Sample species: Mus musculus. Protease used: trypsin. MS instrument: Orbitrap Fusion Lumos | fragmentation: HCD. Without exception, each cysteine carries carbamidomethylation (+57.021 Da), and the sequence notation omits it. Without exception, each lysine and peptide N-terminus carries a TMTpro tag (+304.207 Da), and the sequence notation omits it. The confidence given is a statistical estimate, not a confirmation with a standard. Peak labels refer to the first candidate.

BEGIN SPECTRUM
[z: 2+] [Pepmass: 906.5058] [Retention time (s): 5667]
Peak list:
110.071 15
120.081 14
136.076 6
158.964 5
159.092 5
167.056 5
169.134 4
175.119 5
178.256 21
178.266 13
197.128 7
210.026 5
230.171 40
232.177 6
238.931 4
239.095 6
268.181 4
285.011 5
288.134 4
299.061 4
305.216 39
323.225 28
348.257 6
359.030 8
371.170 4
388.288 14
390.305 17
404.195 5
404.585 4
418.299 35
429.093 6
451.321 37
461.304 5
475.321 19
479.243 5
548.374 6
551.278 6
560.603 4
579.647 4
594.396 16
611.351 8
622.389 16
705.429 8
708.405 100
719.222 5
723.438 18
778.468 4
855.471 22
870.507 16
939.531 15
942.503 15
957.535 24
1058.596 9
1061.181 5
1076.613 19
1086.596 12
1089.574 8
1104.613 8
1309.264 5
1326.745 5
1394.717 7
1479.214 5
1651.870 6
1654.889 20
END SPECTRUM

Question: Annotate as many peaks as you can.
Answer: y(3) (708.405), cleaved tag (305.216), y(1) (451.321), b(1) (418.299), b(6) (957.535), y(4) (855.471), a(7) (1076.613), b(2) (475.321), b(4) (723.438), a(1) (390.305), b(5) (870.507), b(3) (622.389), a(3) (594.396), b(6)-H2O (939.531), y(5) (942.503), F immonium (120.081), b(7)-H2O (1086.596), b(7) (1104.613), y(2) (611.351), b(4)-H2O (705.429), y(6) (1089.574), y(9) (1394.717)

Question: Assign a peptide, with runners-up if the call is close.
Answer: LGFTFSFPCK - confident, 99%

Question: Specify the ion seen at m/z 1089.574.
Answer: The ion y(6) gives the peak at m/z 1089.574; it corresponds to the last 6 residues (FSFPCK), charge 1+.

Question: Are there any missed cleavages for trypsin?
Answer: Zero.

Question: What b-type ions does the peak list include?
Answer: b1, b2, b3, b4, b5, b6 and b7.

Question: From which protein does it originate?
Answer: Hexokinase-3 (Hk3, Q3TRM8), residues 603 to 612 (other genes whose proteins hold it: 1).